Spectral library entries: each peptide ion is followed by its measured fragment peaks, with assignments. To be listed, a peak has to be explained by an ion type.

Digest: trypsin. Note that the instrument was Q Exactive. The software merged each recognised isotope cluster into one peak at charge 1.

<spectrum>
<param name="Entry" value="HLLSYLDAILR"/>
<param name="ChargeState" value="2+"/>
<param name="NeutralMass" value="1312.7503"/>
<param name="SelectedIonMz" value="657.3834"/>
<MZ>110.071 136.075 158.092 175.119 223.155 251.149 271.174 288.202 300.155 346.223 364.232 392.180 401.286 433.256 451.265 472.322 587.348 700.435 863.494 950.526 1045.592 1063.609 1176.695 1313.753</MZ>
<rel>962 38 24 163 917 1000 44 27 15 400 55 18 18 25 18 335 35 65 105 414 38 970 237 149</rel>
<assignment>"imm H" "imm Y" "y1-NH3" "y1" "a2" "b2" "y2-NH3" "y2" "internal-LDA" "b3-H2O" "b3" "internal-YLD" "y3" "b4-H2O" "b4" "y4" "y5" "y6" "y7" "y8" "y9-H2O" "y9" "y10" "p"</assignment>
</spectrum>
Probability correct: 99%

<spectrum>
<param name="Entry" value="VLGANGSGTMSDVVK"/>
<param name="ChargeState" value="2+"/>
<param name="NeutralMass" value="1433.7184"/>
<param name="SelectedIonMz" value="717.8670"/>
<MZ>101.071 129.066 129.103 130.086 147.113 171.113 185.165 213.159 242.150 243.110 246.182 270.181 313.224 341.220 345.251 438.235 460.281 538.759 547.308 678.346 779.391 836.414 923.446 980.473 1077.468 1094.499 1222.566</MZ>
<rel>70 89 123 108 211 116 1000 448 59 69 112 595 55 73 81 38 67 45 172 102 46 347 101 336 37 253 293</rel>
<assignment>"internal-GA-CO" "internal-GA" "y1-H2O" "y1-NH3" "y1" "internal-LG" "a2" "b2" "internal-LGA" "internal-GAN" "y2" "b3" "a4" "b4" "y3" "b5-NH3" "y4" "y11-H2O++" "y5" "y6" "y7" "y8" "y9" "y10" "y11-NH3" "y11" "y13"</assignment>
</spectrum>
Probability correct: 99%

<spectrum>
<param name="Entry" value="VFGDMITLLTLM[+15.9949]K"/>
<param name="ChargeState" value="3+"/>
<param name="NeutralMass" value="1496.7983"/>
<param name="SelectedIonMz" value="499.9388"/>
<MZ>104.053 120.081 129.102 130.086 147.113 187.144 197.129 215.138 219.149 230.149 247.144 294.147 320.124 407.232 419.193 444.281 508.279 550.227 557.367 621.363 771.497</MZ>
<rel>189 1000 323 173 294 514 100 341 318 243 103 420 405 151 189 339 387 126 275 345 115</rel>
<assignment>"imm M" "imm F" "y1-H2O" "y1-NH3" "y1" "internal-IT-CO" "internal-IT-H2O" "internal-IT" "a2" "y2-CH4SO" "b2" "y2" "internal-FGD" "y3" "b4" "y4-CH4SO" "y4" "b5" "y5-CH4SO" "y5" "y7-CH4SO"</assignment>
</spectrum>
Probability correct: 99%